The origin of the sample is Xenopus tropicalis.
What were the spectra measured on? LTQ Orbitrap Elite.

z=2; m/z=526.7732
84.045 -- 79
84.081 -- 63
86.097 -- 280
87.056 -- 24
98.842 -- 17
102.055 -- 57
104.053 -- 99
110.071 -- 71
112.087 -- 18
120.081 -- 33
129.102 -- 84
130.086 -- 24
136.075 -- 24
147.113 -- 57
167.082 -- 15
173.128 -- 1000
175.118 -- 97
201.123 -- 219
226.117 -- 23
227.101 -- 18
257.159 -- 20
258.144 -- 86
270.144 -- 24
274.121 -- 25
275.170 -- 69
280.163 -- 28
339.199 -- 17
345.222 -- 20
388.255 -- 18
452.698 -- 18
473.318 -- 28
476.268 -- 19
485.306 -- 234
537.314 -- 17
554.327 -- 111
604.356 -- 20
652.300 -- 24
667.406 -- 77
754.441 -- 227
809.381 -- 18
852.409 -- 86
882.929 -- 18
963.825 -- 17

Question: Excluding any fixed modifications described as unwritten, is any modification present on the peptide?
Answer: Yes, it is modified: phosphorylation on S5.

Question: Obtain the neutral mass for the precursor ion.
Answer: Multiplying (m/z − 1.00728) by 2 gives a neutral mass of 1051.532 Da.

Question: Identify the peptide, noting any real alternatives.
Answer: SLSLS[Phospho]PIQK
Probability correct: 99%

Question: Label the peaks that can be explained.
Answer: a2 at 173.13 | imm(L/I) at 86.10 | y4 at 485.31 | y7-98 at 754.44 | b2 at 201.12 | y5-98 at 554.33 | y2-17 at 258.14 | y7 at 852.41 | y1-18 at 129.10 | imm(Q-17) at 84.05 | y6-98 at 667.41 | y2 at 275.17 | imm(K-17) at 84.08 | y1 at 147.11 | b3-18 at 270.14 | y5 at 652.30 | y1-17 at 130.09 | y2-18 at 257.16 | y3 at 388.26 | int. PIQ at 339.20

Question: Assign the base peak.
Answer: The peak at m/z 173.128 is a2: the first 2 residues (SL), charge 1+, minus CO.